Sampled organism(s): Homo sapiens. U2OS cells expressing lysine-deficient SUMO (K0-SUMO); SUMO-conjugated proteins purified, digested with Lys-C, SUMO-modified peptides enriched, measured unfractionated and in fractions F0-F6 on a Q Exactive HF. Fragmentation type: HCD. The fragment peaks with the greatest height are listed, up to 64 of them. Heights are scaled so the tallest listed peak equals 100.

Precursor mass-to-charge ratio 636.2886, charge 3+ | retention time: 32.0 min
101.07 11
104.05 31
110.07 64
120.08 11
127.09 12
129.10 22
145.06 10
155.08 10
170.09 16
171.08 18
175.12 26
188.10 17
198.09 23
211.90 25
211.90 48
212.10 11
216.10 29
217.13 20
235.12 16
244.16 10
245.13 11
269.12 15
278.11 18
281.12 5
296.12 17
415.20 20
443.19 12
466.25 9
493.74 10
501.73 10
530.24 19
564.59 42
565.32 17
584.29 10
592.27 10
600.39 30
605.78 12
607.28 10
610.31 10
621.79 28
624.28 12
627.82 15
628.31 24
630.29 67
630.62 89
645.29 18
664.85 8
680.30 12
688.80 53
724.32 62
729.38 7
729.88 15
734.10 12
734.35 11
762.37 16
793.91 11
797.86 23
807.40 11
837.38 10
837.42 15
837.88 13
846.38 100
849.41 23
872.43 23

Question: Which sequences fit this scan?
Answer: QSPFASSSEHSSENGSLR (0.99)

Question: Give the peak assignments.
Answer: 101.07 = a1+, 110.07 = immonium H, 120.08 = immonium F, 145.06 = internal GS, 175.12 = y1+, 188.10 = a2+, 198.09 = b2-H2O+, 216.10 = b2+, 217.13 = internal PF-CO, 245.13 = internal PF, 296.12 = b3-NH3+, 443.19 = b4-NH3+, 493.74 = y9++, 564.59 = y16+++, 630.29 = p-H2O+++, 630.62 = p-NH3+++, 645.29 = y12++, 688.80 = y13++, 724.32 = y14++, 762.37 = y7+, 797.86 = y15++, 837.38 = y16-H2O++, 837.88 = y16-NH3++, 846.38 = y16++, 849.41 = y8+